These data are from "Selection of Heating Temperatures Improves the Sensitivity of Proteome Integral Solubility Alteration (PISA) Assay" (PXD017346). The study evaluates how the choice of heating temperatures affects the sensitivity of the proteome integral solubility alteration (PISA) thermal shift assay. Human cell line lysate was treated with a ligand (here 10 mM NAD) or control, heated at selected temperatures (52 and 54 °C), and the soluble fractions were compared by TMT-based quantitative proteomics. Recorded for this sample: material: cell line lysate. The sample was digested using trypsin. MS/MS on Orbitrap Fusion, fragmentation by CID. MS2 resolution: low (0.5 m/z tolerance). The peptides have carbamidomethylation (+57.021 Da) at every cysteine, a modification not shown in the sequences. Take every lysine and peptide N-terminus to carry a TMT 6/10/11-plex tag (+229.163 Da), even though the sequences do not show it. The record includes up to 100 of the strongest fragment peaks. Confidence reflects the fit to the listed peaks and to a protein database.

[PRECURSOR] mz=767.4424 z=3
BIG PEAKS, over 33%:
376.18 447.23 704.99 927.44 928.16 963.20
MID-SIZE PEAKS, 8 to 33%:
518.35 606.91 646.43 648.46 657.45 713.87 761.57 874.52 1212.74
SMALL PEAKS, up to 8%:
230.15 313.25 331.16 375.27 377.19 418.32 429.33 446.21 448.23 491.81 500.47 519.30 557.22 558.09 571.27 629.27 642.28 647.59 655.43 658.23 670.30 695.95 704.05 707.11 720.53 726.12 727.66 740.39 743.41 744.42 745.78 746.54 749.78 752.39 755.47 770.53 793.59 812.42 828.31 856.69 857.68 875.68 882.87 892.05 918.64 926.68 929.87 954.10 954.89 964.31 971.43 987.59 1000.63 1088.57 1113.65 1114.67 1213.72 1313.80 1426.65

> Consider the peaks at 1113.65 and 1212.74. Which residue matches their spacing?
Spacing 99.09 -> valine (V), residue mass 99.07.

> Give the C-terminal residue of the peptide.
K (lysine).

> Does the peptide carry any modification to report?
No reportable modification.

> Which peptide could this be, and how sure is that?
{"TSPPDSSVIVTLLDQAAK": 0.99}

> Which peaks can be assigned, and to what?
b16^2 927.44, b12-18^2 704.99, b17^2 963.20, y2 447.23, y1 376.18, b11-18^2 648.46, y3 518.35, y6 874.52, b11^2 657.45, b10^2 606.91, b12^2 713.87, y4 646.43, b10 1212.74, b8 1000.63, b9^2 557.22, b16-18^2 918.64, b13^2 770.53, b9 1113.65, b15^2 892.05, y2 M+1 448.23, y1 M+1 377.19, b17-18^2 954.10, y3-18 500.47, y2-18 429.33, y5-18 743.41, y6 M+1 875.68, b2 418.32, y3 M+1 519.30, b10 M+1 1213.72, b9 M+1 1114.67, y4 M+1 647.59